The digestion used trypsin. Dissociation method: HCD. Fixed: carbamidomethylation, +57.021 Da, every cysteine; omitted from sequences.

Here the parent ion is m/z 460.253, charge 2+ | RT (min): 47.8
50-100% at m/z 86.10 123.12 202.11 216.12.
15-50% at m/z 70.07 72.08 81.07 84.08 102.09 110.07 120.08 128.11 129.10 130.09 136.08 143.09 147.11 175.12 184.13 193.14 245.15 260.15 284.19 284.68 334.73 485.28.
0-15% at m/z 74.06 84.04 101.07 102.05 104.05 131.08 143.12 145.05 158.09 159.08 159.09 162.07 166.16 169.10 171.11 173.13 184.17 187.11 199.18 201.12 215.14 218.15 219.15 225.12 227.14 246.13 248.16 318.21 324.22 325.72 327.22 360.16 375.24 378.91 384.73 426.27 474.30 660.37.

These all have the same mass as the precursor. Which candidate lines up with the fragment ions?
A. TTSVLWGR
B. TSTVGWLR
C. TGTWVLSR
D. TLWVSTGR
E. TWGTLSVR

Choice C (TGTWVLSR).

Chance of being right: 0.99
Matched peaks: 72.08 is imm V, 74.06 is a1, 86.10 is imm L/I, 131.08 is a2, 158.09 is y1-NH3, 159.08 is b2, 159.09 is imm W, 175.12 is y1, 375.24 is y3, 474.30 is y4, 660.37 is y5